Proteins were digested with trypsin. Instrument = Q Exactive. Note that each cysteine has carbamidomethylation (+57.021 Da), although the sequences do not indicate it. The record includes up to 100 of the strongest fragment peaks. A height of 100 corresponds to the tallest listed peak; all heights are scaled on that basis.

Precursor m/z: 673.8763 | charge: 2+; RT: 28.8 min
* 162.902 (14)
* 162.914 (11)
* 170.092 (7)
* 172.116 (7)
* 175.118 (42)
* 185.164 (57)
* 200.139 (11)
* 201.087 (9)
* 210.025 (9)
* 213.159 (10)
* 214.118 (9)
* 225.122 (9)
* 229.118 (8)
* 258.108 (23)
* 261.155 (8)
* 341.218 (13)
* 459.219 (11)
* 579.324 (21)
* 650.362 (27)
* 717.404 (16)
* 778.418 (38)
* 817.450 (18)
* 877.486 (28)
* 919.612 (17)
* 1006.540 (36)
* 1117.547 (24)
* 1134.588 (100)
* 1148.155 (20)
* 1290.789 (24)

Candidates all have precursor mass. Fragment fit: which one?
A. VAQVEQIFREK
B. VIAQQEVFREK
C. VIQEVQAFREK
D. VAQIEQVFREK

Final answer: C, VIQEVQAFREK.

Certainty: 99%
Fragment matches: 185.164 a(2) | 213.159 b(2) | 229.118 internal-EV | 258.108 internal-QE | 341.218 b(3) | 579.324 y(4) | 650.362 y(5) | 778.418 y(6) | 877.486 y(7) | 1134.588 y(9)